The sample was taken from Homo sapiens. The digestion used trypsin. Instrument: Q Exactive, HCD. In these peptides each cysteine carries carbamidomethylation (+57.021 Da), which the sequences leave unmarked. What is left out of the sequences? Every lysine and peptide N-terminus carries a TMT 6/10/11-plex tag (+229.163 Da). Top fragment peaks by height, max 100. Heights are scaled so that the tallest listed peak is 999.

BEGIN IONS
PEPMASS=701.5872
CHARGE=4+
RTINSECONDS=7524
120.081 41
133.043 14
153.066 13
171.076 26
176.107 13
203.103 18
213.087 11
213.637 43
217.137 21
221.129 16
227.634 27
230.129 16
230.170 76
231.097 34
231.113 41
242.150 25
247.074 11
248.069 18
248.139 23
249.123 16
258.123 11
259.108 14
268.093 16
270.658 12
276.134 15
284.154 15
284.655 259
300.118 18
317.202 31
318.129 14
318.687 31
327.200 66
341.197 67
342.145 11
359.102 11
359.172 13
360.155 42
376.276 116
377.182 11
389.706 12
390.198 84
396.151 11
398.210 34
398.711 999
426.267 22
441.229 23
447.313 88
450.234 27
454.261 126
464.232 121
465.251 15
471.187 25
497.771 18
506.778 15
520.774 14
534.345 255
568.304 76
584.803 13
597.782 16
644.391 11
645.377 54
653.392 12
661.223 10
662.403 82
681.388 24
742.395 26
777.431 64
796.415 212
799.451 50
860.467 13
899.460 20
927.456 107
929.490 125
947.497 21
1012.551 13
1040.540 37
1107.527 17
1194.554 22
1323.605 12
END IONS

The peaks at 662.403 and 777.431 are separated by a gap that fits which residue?
Subtraction gives 115.028, which matches the residue mass of aspartate (D) (115.027).

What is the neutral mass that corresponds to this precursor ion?
2802.320 Da, from (m/z − 1.00728) × 4.

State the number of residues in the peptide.
It contains 20 residues.

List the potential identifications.
SHNLDMIQFTESCSM[Oxidation]DQSAK
Match confidence: 0.90

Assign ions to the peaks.
120.081 (Imm-F) | 133.043 (Imm-C(cam)) | 203.103 (TE-28 internal) | 213.087 (TE-18 internal) | 221.129 (FT-28 internal) | 227.634 (b2^2) | 230.170 (intact tag) | 231.097 (TE internal) | 231.113 (FT-18 internal) | 242.150 (IQ internal) | 247.074 (DM internal) | 248.069 (SC internal) | 248.139 (QF-28 internal) | 249.123 (FT internal) | 276.134 (QF internal) | 284.655 (b3^2) | 300.118 (TES-18 internal) | 317.202 (b1) | 318.129 (TES internal) | 341.197 (b4^2) | 359.172 (QFT-18 internal) | 376.276 (y1) | 377.182 (QFT internal) | 389.706 (b5-18^2) | 390.198 (b5-17^2) | 398.711 (b5^2) | 426.267 (a2) | 447.313 (y2) | 454.261 (b2) | 464.232 (b6^2) | 520.774 (b7^2) | 534.345 (y3) | 568.304 (b3) | 584.803 (b8^2) | 644.391 (y4-18) | 645.377 (y4-17) | 653.392 (a4) | 662.403 (y4) | 681.388 (b4) | 777.431 (y5) | 796.415 (b5) | 860.467 (y6-64) | 899.460 (a6) | 927.456 (b6) | 947.497 (y7-64) | 1012.551 (a7) | 1040.540 (b7) | 1107.527 (y8-64) | 1194.554 (y9-64) | 1323.605 (y10-64)

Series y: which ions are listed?
y1, y2, y3, y4 and y5.

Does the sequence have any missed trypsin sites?
The peptide contains none.

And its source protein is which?
Cathepsin E (CTSE, P14091), residues 48 to 67.

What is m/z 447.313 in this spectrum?
mz=447.313; ion=y2; description=the last 2 residues (AK), charge 1+